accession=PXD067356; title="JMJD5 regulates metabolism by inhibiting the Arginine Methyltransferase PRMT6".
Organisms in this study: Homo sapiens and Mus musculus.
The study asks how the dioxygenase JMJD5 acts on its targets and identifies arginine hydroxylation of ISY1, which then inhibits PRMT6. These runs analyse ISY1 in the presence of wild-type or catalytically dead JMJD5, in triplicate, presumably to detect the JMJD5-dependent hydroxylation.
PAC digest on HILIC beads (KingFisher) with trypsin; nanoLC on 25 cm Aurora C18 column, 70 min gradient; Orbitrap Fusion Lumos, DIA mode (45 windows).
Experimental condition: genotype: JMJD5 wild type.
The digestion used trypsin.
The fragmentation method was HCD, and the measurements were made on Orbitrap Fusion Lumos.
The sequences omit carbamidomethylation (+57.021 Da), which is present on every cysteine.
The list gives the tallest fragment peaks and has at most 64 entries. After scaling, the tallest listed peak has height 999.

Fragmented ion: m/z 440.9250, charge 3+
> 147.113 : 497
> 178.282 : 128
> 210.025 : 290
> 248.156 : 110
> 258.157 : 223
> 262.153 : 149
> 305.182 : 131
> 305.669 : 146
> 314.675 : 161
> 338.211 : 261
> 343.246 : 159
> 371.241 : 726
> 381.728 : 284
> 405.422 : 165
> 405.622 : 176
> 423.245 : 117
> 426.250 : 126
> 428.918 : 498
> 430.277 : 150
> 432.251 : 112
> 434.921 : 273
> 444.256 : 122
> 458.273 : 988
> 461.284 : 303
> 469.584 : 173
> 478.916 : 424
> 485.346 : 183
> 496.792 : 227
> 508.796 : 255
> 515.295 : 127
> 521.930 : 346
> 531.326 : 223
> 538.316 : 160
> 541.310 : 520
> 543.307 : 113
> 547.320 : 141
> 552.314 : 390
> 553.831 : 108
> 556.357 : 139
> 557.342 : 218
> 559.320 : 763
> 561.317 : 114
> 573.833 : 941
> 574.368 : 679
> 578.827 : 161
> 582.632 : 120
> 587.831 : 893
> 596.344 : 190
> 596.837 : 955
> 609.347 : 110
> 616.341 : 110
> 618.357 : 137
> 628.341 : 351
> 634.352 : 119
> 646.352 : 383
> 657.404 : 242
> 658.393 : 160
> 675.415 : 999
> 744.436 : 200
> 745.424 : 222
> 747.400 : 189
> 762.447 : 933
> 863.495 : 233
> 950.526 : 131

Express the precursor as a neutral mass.
Using (m/z − 1.00728) × 3, the mass is 1319.753 Da.

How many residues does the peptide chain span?
12 residues.

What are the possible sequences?
RTLSTSTLRSAK
Conf.: 0.99

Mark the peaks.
[(147.11, "y1+"), (258.16, "b2+"), (305.18, "y3+"), (314.68, "b6-H2O++"), (338.21, "y6++"), (343.25, "a3+"), (371.24, "b3+"), (381.73, "y7++"), (423.25, "y8-H2O++"), (430.28, "a4+"), (432.25, "y8++"), (434.92, "precursor-H2O+++"), (444.26, "y4-NH3+"), (458.27, "b4+"), (461.28, "y4+"), (508.80, "b9++"), (531.33, "a5+"), (541.31, "b5-H2O+"), (543.31, "b10-H2O++"), (552.31, "b10++"), (556.36, "y5-H2O+"), (557.34, "y5-NH3+"), (559.32, "b5+"), (573.83, "y11-H2O++"), (574.37, "y5+"), (578.83, "b11-H2O++"), (587.83, "b11++"), (618.36, "a6+"), (628.34, "b6-H2O+"), (646.35, "b6+"), (657.40, "y6-H2O+"), (658.39, "y6-NH3+"), (675.42, "y6+"), (744.44, "y7-H2O+"), (745.42, "y7-NH3+"), (747.40, "b7+"), (762.45, "y7+"), (863.50, "y8+"), (950.53, "y9+")]

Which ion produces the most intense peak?
Ion: y6+. m/z: 675.415. Corresponds to the last 6 residues (TLRSAK), charge 1+.

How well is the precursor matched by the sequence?
+0.8 ppm, based on a calculated m/z of 440.9246.

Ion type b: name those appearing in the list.
b2, b3, b4, b5, b6, b7, b9, b10 and b11.

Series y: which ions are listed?
y1, y3, y4, y5, y6, y7, y8 and y9.